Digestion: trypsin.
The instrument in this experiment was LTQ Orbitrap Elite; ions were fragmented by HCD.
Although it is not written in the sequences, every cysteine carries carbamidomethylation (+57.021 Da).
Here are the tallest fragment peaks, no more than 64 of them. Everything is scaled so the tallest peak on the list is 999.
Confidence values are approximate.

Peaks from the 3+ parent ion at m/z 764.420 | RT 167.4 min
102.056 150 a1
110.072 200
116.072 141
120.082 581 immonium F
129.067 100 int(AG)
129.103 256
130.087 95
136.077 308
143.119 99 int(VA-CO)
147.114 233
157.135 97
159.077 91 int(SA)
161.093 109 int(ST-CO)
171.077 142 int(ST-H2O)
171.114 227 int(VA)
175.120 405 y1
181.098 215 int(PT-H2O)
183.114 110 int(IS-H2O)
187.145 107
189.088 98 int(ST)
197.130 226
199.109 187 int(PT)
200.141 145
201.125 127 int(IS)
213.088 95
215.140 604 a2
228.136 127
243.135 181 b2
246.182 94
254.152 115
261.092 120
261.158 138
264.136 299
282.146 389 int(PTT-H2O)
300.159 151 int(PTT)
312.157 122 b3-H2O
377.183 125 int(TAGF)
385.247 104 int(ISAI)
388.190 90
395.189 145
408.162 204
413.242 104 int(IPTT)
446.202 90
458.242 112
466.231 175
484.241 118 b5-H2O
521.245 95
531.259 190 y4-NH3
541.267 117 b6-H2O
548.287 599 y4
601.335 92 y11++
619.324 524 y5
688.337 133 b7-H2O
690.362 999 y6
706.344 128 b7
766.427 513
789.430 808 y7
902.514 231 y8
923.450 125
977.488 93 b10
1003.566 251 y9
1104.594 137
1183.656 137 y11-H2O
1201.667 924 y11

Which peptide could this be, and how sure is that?
#1 EISTAGFISAIPTTLVAAPFER, secure

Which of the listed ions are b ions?
b2, b7 and b10.

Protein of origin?
Mitochondrial thiamine pyrophosphate carrier 1 (CRC1, Q5A967), residues 107 to 128.

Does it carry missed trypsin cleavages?
No missed cleavages.